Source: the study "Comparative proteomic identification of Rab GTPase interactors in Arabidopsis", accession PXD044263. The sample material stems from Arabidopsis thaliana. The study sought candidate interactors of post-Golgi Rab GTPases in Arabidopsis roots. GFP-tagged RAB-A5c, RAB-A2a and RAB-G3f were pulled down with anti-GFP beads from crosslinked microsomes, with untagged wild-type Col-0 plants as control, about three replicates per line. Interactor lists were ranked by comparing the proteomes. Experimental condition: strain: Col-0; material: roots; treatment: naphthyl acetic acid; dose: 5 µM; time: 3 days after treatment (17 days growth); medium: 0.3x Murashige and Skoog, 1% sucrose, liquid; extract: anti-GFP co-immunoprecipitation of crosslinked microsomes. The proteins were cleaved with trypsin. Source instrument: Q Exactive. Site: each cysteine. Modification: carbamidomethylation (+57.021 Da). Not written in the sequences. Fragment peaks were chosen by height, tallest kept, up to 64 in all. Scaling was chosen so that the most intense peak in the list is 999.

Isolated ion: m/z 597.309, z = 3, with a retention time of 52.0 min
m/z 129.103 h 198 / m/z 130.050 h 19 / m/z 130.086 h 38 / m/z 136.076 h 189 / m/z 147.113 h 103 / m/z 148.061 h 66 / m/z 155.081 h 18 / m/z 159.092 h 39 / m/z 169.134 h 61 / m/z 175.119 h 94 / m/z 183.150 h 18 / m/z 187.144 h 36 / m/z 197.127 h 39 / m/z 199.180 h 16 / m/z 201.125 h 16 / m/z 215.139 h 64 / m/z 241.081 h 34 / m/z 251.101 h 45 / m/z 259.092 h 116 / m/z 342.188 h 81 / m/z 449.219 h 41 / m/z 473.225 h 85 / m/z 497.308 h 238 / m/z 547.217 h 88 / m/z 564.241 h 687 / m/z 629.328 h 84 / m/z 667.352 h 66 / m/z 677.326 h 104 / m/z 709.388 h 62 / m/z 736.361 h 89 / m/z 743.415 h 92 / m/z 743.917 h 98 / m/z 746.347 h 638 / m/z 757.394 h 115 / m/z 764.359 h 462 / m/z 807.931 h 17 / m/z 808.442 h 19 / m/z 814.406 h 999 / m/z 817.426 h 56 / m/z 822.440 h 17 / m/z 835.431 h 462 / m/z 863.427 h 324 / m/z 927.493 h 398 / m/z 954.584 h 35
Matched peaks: 130.050: y1-H2O+ | 136.076: Y immonium | 148.061: y1+ | 169.134: internal-PV-CO | 197.127: internal-PV | 201.125: internal-IS | 259.092: y2-H2O+ | 342.188: internal-GQR | 449.219: b3+ | 473.225: y4+ | 547.217: b4-NH3+ | 564.241: b4+ | 629.328: y5+ | 677.326: b5+ | 736.361: a6+ | 746.347: b6-H2O+ | 764.359: b6+ | 814.406: y7+ | 835.431: a7+ | 863.427: b7+ | 927.493: y8+
ID: RYEDISVLGQRPVEE
Conf.: 99%
Modifications: none | Calculated monoisotopic mass: 1788.9006 Da | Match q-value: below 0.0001 | Protein match: Cytochrome b-c1 complex subunit 9, mitochondrial (QCR9, Q9LXJ2) | Location: 58-72 | Organism: Arabidopsis thaliana | Measured neutral mass: 1788.905 Da | Order not shown by the fragments: R1-E3, G9-Q10, P12-E14